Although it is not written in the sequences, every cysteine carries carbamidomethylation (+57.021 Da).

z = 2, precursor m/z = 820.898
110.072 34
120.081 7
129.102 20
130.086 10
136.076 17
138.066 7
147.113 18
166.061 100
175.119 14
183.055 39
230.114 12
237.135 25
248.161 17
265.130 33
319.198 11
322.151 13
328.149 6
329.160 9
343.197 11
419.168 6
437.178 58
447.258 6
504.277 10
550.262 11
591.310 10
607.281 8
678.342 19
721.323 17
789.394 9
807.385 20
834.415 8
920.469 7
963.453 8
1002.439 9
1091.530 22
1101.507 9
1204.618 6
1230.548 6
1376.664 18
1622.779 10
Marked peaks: [(110.072, "Imm-H"), (129.102, "y1-H2O"), (130.086, "y1-NH3"), (138.066, "a1"), (147.113, "y1"), (166.061, "b1"), (237.135, "a2"), (248.161, "y2"), (265.130, "b2"), (319.198, "y3"), (322.151, "b3"), (419.168, "b4-H2O"), (437.178, "b4"), (447.258, "y5"), (504.277, "y6"), (550.262, "b5"), (591.310, "y7"), (607.281, "b6"), (678.342, "y8"), (721.323, "b7"), (807.385, "y9"), (834.415, "b8"), (920.469, "y10"), (963.453, "b9"), (1091.530, "y12"), (1204.618, "y13"), (1376.664, "y15")]
Possible sequences:
* (+27.99)-HVGDLGNIESSGGAATK (high)
PTMs: formylation on the N-terminus | Chemical formula: C67H109N21O27 | Share of listed intensity explained: 77% | Bond coverage: 15 of 16 | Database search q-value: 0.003 | Order not fixed by the main ion series: G13-A14

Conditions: The study covers Spodoptera frugiperda and Trichoplusia ni. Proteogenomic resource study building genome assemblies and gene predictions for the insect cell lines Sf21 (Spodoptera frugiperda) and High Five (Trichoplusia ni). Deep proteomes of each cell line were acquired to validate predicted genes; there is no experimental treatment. Sample details: strain: Sf21; material: cells; extract: tryptic peptides, high pH reversed-phase prefractionated; method: MaxQuant Andromeda peak list, HCD FTMS. The digesting enzyme was trypsin. The peak lists were processed by MaxQuant, which moves fragments of known charge to their 1+ m/z.